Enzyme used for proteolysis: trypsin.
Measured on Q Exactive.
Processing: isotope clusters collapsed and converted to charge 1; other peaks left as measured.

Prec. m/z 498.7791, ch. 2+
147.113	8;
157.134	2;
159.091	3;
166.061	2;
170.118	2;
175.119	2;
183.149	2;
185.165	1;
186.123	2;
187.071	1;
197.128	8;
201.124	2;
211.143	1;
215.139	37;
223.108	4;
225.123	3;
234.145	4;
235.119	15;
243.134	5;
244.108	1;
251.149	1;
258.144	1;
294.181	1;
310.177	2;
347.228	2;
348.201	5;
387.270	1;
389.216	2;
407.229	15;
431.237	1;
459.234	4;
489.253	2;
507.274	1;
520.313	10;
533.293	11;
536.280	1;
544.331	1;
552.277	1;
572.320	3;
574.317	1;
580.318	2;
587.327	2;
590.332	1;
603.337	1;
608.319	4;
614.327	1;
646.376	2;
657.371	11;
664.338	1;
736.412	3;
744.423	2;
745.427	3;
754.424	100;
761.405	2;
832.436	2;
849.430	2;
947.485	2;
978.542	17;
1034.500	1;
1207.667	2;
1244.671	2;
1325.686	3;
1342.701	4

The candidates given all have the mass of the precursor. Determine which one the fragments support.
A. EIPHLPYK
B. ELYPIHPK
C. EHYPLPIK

Result: A, EIPHLPYK.

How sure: 99%
Peak annotations:
- 147.113: y_1
- 183.149: int IP-CO
- 211.143: int IP
- 215.139: a_2
- 225.123: b_2-H2O
- 235.119: int PH
- 243.134: b_2
- 251.149: int HL
- 310.177: y_2
- 348.201: int IPH
- 389.216: y_3-H2O
- 407.229: y_3
- 459.234: b_4-H2O
- 520.313: y_4
- 572.320: b_5-H2O
- 590.332: b_5
- 608.319: int PHLPY
- 657.371: y_5
- 754.424: y_6
- 832.436: b_7-H2O